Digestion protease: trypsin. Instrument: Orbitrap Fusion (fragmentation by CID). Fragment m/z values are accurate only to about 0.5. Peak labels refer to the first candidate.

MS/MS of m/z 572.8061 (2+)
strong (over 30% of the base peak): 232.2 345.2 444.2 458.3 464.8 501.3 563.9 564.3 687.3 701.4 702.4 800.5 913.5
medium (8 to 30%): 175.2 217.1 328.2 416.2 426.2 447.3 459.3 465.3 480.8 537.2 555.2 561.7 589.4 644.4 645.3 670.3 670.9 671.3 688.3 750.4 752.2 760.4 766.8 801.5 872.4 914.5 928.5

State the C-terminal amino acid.
R, arginine.

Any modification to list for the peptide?
None.

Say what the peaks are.
175.2 is y_1, 217.1 is b_2, 232.2 is y_2, 328.2 is b_3-17 or y_3-17, 345.2 is b_3 or y_3, 416.2 is a_4, 426.2 is b_4-18, 444.2 is b_4, 458.3 is y_4, 459.3 is y_4 isotope, 464.8 is y_8^2+, 501.3 is b_5, 563.9 is p-18^2+, 644.4 is y_5, 645.3 is y_5 isotope, 670.3 is b_6-17, 687.3 is b_6, 688.3 is b_6 isotope, 701.4 is y_6, 702.4 is y_6 isotope, 800.5 is y_7, 801.5 is y_7 isotope, 913.5 is b_8, 914.5 is b_8 isotope, 928.5 is y_8

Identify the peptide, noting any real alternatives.
  SEQVGWLIGR (confidence 99%)

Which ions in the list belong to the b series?
b2, b4, b5, b6 and b8.

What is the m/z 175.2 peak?
m/z: 175.2 | Ion: y_1 | Description: the last residue (R), charge 1+

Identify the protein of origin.
K Homology domain-containing protein (AB1Y20_015975, A0AB34K2A1), residues 488 to 497.

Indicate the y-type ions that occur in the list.
y1, y2, y4, y5, y6, y7 and y8.